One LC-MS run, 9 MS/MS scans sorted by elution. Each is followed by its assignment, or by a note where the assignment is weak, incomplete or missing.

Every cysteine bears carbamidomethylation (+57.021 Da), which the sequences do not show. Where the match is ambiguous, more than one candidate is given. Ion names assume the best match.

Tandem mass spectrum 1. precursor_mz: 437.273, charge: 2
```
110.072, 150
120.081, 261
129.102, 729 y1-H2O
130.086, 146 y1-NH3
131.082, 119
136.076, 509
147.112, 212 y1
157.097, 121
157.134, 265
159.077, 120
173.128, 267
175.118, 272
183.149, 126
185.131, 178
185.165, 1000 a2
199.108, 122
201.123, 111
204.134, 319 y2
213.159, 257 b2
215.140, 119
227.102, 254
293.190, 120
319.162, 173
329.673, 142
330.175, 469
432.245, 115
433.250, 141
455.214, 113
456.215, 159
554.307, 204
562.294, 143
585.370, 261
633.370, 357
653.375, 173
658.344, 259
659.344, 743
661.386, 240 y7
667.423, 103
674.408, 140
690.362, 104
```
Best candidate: VLASVSLGK [very likely, 90%]
Elemental formula: C39H72N10O12

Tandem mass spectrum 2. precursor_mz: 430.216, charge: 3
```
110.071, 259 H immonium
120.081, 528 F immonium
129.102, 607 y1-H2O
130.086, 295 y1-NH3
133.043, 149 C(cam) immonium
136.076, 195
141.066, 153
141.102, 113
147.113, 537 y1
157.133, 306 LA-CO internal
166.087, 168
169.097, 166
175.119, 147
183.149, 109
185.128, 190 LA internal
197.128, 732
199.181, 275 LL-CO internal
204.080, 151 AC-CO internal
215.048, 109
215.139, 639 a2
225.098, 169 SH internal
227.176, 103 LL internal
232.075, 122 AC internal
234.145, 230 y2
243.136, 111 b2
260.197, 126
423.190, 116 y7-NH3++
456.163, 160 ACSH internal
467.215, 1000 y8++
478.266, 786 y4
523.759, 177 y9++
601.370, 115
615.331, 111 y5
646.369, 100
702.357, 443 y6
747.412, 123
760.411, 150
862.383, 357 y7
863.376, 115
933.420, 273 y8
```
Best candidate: ELLACSHPFSK [near certain, 99%]
Elemental formula: C57H89N15O17S

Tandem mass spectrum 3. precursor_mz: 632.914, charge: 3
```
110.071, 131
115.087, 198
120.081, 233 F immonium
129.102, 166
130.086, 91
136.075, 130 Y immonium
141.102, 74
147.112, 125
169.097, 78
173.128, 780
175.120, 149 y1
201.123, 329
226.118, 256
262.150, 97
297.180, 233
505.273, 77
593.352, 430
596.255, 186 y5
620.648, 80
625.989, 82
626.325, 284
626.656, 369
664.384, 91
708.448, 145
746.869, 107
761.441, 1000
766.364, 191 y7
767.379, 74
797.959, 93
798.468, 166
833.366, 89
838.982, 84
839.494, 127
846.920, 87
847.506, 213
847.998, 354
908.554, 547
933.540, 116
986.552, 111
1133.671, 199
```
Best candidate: M[Oxidation]DGYSCDGTQGICFGGR [toss-up, 60%]; alternatively other [toss-up, 40%]
Looks chimeric with: SIVIRPLEPQPAPHLAR, 3+, precursor 632.04. Ions: b2 = 201.123, y5 = 593.352, y7 = 761.441, b8 = 908.554, y9 = 986.552, b10 = 1133.671

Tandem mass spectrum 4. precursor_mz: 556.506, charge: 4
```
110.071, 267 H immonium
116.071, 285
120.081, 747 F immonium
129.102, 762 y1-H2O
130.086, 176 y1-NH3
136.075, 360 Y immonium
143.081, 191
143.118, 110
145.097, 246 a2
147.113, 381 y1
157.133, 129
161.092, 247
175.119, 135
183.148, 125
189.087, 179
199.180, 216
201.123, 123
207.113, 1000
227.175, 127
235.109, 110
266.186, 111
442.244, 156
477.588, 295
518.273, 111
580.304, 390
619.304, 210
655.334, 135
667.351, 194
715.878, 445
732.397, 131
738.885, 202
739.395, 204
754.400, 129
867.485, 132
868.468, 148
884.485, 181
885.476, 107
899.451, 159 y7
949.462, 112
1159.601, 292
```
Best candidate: TADHQYM[Oxidation]EGFKYELEAFK [toss-up, 60%]; alternatively other [toss-up, 40%]

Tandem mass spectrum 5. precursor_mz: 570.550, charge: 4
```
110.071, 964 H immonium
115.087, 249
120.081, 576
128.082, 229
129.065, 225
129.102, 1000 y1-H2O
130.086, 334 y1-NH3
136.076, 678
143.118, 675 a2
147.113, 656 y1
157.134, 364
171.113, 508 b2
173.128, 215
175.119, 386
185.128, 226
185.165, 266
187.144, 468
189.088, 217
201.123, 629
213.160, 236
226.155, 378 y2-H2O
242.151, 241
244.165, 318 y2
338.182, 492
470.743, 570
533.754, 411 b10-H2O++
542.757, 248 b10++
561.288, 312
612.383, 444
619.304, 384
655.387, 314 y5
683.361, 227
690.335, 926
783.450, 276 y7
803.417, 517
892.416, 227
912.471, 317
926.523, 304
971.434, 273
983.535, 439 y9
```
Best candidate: LGTAM[Oxidation]SHEIQLVAEGAPKWPK [very likely, 90%]
Elemental formula: C102H163N27O30S

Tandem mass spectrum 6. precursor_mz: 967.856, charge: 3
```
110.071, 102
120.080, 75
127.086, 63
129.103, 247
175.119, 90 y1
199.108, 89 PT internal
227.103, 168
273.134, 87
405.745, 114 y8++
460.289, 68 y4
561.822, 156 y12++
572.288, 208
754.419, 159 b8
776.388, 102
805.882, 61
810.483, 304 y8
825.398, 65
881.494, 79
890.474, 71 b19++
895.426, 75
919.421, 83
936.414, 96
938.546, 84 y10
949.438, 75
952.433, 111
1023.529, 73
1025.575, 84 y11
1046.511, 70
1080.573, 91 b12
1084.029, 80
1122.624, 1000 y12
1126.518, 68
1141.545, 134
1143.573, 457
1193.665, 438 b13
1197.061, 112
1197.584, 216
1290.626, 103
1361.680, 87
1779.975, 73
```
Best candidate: RPASTAGLPTAGLPTAM[Oxidation]GLPSGAPPGVATIR [very likely, 90%]
Elemental formula: C126H213N37O39S

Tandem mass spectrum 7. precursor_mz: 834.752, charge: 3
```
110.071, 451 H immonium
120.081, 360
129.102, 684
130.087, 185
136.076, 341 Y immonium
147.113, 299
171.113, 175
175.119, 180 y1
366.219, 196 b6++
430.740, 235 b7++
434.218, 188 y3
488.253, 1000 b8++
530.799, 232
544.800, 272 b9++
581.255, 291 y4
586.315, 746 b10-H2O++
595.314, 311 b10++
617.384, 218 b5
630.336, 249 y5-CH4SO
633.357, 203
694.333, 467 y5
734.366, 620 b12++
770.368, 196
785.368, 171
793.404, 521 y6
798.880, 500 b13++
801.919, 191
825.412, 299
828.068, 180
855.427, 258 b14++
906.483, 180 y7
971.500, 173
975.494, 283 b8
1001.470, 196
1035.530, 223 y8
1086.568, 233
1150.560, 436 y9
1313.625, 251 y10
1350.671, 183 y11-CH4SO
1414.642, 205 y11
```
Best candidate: RIPIHNEDITYDELVLM[Oxidation]MQR [very likely, 85%]; alternatively RIPIHNEDITYDELVLMM[Oxidation]QR [long shot, 15%]
Too few site-determining ions to place the modification firmly.
Elemental formula: C108H176N30O34S2

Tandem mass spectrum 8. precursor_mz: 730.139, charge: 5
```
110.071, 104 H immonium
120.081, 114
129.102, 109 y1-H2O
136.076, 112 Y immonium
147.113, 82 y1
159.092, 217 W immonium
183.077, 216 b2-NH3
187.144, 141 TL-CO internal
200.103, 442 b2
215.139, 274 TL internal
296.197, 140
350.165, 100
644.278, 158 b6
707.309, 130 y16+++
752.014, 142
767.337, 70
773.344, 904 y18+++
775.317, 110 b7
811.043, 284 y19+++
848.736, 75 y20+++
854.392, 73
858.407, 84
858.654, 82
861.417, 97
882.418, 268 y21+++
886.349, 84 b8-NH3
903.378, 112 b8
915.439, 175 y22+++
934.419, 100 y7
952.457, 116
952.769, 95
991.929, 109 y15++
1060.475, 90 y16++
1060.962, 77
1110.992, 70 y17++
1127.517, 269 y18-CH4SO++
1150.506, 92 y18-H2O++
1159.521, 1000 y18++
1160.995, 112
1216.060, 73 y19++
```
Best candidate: AQWGSNMQVTLIPTHDSEVM[Oxidation]REWYQETHEK [very likely, 90%]
Elemental formula: C158H236N44O52S2

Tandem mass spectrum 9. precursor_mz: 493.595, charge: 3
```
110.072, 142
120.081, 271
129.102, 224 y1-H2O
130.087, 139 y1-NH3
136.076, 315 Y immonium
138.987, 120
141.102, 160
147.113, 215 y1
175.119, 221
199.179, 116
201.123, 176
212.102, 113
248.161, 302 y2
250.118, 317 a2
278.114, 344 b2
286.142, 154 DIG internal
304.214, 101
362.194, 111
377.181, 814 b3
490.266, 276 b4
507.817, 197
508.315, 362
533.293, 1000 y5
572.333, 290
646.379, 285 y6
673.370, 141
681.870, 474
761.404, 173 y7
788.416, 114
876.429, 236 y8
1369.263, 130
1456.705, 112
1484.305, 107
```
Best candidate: NYVLIDDIGDITK [near certain, 99%]
Elemental formula: C66H107N15O23

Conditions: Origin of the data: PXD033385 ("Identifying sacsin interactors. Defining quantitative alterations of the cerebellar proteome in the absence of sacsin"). Species listed for the study: Homo sapiens and Mus musculus. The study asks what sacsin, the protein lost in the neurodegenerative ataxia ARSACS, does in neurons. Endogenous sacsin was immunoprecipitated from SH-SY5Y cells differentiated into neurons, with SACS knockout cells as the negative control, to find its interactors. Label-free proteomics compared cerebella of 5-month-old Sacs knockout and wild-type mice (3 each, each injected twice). Cleaved with trypsin. Fragmentation was carried out by HCD.